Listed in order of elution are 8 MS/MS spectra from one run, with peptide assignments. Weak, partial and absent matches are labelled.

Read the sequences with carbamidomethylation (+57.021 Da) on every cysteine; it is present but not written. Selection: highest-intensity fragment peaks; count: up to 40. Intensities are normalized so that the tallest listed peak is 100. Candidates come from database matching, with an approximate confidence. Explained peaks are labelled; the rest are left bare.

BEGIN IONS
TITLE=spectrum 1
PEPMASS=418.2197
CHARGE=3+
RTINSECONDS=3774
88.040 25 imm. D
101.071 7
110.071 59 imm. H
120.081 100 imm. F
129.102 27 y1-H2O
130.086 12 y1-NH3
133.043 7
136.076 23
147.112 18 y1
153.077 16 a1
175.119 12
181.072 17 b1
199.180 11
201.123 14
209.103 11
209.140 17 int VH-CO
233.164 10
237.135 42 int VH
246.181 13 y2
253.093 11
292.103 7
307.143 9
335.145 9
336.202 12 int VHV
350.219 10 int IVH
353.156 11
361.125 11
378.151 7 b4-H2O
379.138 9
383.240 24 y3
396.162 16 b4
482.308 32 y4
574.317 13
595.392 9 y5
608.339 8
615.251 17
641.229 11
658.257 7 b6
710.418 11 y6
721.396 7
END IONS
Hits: {"[+43.0058]-HAGSFDIVHVK": 0.85, "none of these": 0.15}

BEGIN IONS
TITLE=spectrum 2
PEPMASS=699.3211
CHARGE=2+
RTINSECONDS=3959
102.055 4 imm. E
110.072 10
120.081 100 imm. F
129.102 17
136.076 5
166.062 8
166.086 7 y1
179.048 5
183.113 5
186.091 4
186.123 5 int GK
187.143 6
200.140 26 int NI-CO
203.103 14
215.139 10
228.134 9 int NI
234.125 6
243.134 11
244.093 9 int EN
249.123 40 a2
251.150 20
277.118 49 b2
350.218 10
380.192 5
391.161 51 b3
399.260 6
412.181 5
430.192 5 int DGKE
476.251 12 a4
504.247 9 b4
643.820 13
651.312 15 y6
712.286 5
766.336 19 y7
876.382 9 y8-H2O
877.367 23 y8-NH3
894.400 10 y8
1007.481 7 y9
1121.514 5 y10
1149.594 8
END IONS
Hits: {"FENIQDGKEGNF": 0.99}

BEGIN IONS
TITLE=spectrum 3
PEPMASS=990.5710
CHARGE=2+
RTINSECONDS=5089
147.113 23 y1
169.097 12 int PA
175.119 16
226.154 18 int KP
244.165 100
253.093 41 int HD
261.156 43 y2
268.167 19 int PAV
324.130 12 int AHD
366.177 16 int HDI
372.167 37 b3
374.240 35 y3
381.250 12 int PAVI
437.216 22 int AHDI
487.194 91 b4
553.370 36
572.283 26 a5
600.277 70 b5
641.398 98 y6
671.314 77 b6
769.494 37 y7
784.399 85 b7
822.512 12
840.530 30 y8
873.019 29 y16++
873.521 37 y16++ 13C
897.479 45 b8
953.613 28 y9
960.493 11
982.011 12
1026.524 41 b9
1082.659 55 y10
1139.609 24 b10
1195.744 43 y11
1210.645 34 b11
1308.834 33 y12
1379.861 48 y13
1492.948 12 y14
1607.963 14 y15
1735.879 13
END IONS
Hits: {"YAHDIALIELAKPAVINK isolated at M+1": 0.99}

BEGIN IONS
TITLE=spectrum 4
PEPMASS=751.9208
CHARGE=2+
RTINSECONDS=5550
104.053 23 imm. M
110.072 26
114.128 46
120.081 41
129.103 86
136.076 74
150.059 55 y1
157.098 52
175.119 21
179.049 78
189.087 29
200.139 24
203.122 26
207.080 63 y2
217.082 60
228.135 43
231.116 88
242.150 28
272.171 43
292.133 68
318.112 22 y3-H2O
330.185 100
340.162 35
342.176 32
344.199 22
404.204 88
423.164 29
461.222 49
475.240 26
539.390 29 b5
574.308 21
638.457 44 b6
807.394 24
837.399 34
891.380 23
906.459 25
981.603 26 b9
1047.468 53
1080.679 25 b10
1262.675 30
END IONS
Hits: {"KLALLVTNQVSEGM": 0.90}

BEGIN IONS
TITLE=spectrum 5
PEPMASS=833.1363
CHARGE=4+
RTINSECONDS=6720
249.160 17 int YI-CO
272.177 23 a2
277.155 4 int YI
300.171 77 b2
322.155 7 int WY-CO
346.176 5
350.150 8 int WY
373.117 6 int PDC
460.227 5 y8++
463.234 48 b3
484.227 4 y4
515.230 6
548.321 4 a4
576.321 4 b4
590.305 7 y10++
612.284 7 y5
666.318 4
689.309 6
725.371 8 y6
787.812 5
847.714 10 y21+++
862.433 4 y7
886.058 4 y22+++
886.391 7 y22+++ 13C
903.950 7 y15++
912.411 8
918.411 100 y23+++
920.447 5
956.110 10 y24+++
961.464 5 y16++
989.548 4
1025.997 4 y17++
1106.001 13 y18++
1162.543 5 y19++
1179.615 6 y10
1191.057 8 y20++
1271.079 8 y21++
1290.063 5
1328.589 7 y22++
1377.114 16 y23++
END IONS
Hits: {"IWYIPDCGLCEDLNREDFIGHLQGHDR isolated at M+1": 0.99}

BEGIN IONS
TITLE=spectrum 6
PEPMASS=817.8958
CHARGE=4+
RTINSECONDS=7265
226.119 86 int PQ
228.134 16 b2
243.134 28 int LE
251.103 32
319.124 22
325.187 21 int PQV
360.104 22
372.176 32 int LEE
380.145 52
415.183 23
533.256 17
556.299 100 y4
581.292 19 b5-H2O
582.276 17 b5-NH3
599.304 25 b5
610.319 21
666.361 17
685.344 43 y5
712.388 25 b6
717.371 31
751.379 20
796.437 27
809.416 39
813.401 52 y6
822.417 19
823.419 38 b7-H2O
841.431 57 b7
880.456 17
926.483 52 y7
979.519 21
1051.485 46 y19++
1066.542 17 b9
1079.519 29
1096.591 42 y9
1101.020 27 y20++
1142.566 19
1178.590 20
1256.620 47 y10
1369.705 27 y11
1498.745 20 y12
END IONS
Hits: {"QVLEELEPQVGSDDSAAELCGLLQEPHFR isolated at M+2": 0.98}

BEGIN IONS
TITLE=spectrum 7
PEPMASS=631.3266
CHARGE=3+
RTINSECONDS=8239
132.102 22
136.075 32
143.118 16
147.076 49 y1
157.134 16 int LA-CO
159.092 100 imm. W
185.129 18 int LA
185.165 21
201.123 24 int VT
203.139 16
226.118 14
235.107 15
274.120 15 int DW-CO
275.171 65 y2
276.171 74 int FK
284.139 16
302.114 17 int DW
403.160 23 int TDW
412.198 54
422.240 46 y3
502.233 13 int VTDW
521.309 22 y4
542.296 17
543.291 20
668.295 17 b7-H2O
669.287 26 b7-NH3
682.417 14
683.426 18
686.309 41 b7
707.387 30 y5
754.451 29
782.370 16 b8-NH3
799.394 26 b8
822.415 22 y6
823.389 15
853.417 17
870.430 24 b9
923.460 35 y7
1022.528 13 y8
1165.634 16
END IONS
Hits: {"SGNQDLALAVTDWVFKQ": 0.99}

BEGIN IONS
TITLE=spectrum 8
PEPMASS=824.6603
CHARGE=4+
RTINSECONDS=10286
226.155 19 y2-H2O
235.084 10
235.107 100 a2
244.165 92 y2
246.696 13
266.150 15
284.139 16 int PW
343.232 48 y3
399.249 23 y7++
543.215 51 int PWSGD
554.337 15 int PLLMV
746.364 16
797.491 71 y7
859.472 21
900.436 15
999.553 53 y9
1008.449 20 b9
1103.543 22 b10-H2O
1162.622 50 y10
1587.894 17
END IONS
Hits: {"DFPSVIGYELINEPWSGDIYSDPLLMVPK isolated at M+1": 0.30, "DFPSVIGYELIN[+0.9840]EPWSGDIYSDPLLMVPK": 0.25, "none of these": 0.45}

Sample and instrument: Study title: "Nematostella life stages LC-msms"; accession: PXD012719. The sample was taken from Nematostella vectensis. The digest was prepared with trypsin. Fragment spectra were generated by HCD and measured on Q Exactive.